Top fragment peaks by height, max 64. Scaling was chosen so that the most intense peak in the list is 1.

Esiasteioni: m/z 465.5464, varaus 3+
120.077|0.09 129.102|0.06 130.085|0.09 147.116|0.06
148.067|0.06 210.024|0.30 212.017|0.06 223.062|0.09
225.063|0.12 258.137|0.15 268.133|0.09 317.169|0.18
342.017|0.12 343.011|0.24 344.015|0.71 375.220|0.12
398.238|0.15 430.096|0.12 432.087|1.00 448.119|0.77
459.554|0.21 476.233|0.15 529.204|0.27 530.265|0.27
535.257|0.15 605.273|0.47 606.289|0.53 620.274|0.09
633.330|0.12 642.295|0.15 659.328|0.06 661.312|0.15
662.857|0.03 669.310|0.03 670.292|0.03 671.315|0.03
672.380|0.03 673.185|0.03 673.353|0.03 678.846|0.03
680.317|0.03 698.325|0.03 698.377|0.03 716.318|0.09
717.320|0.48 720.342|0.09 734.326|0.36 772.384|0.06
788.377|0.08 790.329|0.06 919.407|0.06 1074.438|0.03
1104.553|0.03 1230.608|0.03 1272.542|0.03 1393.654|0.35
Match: FRPEMEEEEAK - 90%
Mods: none; Formula: C59H91N15O22S; Matched intensity: 19%; Bond coverage: 4 of 10; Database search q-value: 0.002; Measured neutral mass: 1393.617 Da; Stretches of unproven order: F1-E4, E8-K11
Fragment matches:
476.23  y4+
605.27  y5+ +E
734.33  y6+ +E
530.27  b4+
661.31  b5+ +M
919.41  b7+ +EE
129.10  y1-H2O+
130.09  y1-NH3+
716.32  y6-H2O+
1074.44  y9-NH3+

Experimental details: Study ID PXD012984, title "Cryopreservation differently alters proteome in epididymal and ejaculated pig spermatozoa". The sample originates from Sus scrofa domesticus. The study compares the proteome of fresh and frozen-thawed boar spermatozoa taken from the cauda epididymis and from the ejaculate of the same boars, which differ in how well they survive freezing. Four sperm sources (fresh and frozen-thawed, epididymal and ejaculated) were quantified by SWATH with three technical replicates each. Sample conditions: material: spermatozoa. The sample was digested using trypsin. Instrument: TripleTOF 5600.